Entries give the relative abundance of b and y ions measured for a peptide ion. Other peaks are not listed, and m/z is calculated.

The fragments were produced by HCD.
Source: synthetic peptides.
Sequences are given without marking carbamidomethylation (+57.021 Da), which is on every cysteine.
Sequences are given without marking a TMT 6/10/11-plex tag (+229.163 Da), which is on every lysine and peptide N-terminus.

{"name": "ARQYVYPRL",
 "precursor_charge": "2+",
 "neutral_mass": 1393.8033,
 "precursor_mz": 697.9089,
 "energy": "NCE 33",
 "x": [301.207, 385.256, 457.308, 505.785, 547.809, 548.319, 554.311, 585.367, 632.362, 647.388, 748.430, 810.451, 847.499, 938.509, 1010.562],
 "rel": [4, 16, 14, 18, 6, 7, 8, 4, 100, 4, 3, 7, 10, 15, 24],
 "assignment": ["b1", "y3", "b2", "b6++", "y8++", "y4", "b7++", "b3", "b8++", "y5", "b4", "y6", "b5", "y7", "b6"]}

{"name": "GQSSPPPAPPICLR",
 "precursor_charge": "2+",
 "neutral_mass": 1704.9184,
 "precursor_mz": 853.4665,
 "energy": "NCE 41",
 "x": [175.119, 287.192, 288.203, 415.250, 448.234, 502.282, 510.787, 559.313, 561.318, 589.314, 658.370, 686.367, 755.423, 783.420, 826.460, 880.473, 923.513, 951.510, 1020.566, 1117.619, 1204.651, 1291.683, 1419.741],
 "rel": [42, 53, 13, 71, 10, 78, 10, 26, 88, 100, 23, 8, 70, 6, 11, 3, 53, 19, 45, 63, 13, 11, 2],
 "assignment": ["y1", "b1", "y2", "b2", "y3", "b3", "y9++", "y10++", "y4", "b4", "y5", "b5", "y6", "b6", "y7", "b7", "y8", "b8", "y9", "y10", "y11", "y12", "y13"]}

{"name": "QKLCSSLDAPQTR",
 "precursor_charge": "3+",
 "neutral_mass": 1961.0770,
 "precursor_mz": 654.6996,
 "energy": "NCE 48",
 "x": [175.119, 276.167, 358.229, 404.225, 414.789, 494.804, 501.278, 538.320, 572.315, 581.836, 638.378, 687.342, 695.892, 715.487, 800.426, 828.571, 887.458, 974.490, 1134.521, 1247.605],
 "rel": [56, 14, 41, 4, 11, 14, 24, 10, 100, 13, 2, 5, 25, 2, 1, 1, 3, 2, 1, 1],
 "assignment": ["y1", "y2", "b1", "y3", "b3++", "b4++", "y4", "b5++", "y5", "b6++", "b7++", "y6", "b8++", "b2", "y7", "b3", "y8", "y9", "y10", "y11"]}